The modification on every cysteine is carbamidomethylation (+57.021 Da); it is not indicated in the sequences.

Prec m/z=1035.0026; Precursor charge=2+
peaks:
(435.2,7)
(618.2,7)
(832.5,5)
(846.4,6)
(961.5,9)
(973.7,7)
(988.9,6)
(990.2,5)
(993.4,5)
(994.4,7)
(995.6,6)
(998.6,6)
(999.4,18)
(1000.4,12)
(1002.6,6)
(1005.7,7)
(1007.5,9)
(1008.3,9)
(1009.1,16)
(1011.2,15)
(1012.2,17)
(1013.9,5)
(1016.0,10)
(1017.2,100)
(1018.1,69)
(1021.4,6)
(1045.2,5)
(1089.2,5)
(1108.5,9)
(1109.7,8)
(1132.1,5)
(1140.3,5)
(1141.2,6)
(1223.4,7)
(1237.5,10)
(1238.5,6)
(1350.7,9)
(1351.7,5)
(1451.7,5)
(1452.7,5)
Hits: {"DTIEFLLEDFDIENEVK": "90%"}
Explained intensity: 19%; Precursor neutral mass: 2067.991 Da
Fragment ions: 618.2 y_5, 832.5 b_7, 846.4 y_7, 961.5 b_8, 993.4 y_8, 1108.5 y_9, 1223.4 b_10, 1237.5 y_10, 1238.5 y_10 13C, 1350.7 y_11, 1351.7 y_11 13C, 1451.7 b_12, 1452.7 b_12 13C

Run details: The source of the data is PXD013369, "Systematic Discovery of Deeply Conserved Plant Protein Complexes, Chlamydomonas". This sample is of Chlamydomonas reinhardtii origin. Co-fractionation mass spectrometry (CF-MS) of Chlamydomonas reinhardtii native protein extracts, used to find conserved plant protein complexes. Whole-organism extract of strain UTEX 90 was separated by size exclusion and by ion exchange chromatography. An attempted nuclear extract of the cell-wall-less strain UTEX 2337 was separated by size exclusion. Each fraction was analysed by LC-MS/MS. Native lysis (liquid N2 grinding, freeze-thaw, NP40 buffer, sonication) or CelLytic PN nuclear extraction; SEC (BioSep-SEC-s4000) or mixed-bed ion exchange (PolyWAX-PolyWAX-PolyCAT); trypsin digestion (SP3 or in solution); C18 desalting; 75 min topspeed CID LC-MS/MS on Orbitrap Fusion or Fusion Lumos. Conditions of this sample: run type: fraction series; strain: UTEX 2337 (cell wall-less); material: whole cells; extract: nuclear extract (CelLytic PN kit); method: size exclusion fractionation (BioSep-SEC-s4000), Orbitrap Fusion; fraction: 14. Proteins were digested with trypsin. Fragments were measured at unit resolution, so match them within 0.5 m/z.